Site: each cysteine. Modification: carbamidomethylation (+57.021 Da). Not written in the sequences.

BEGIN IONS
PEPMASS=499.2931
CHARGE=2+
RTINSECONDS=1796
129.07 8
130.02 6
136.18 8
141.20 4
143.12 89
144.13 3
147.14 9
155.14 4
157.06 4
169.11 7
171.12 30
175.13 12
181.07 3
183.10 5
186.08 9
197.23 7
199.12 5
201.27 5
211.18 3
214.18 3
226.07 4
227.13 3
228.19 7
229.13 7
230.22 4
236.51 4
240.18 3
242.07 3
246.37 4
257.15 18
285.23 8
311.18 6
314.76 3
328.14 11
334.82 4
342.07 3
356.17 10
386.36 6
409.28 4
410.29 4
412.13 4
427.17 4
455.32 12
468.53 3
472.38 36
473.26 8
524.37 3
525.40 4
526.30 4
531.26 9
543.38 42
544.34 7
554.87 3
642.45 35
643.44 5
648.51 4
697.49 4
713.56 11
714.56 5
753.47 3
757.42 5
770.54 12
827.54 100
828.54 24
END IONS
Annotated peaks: 175.13 (y1); 472.38 (y4); 543.38 (y5); 642.45 (y6); 713.56 (y7); 770.54 (y8); 827.54 (y9); 171.12 (b2); 228.19 (b3); 285.23 (b4); 356.17 (b5); 455.32 (b6); 525.40 (y5-18); 753.47 (y8-17); 143.12 (a2); 257.15 (a4); 473.26 (y4 M+1); 544.34 (y5 M+1); 643.44 (y6 M+1); 714.56 (y7 M+1); 828.54 (y9 M+1)
Possible sequences:
  AVGGAVAPISR - almost certain, 99%
Error: +0.0 ppm; Matched intensity: 70%; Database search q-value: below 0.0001; From protein: 5-methyltetrahydropteroyltriglutamate--homocysteine methyltransferase (metE, A0R6Q9); Location: 185-195; Taxon: Mycolicibacterium smegmatis; Measured neutral mass: 996.572 Da

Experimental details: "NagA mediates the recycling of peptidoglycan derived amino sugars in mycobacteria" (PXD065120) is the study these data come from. Material from Mycolicibacterium smegmatis was analysed. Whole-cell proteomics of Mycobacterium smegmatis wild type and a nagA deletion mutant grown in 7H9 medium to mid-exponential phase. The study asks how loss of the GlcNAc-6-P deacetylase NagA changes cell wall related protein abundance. Recorded for this sample: material: whole cells; medium: Middlebrook 7H9; time: mid-exponential phase (OD600 0.8); genotype: wild type. Digestion of the proteins employed trypsin. Which instrument? Orbitrap Fusion. Fragment tolerance: 0.5 m/z.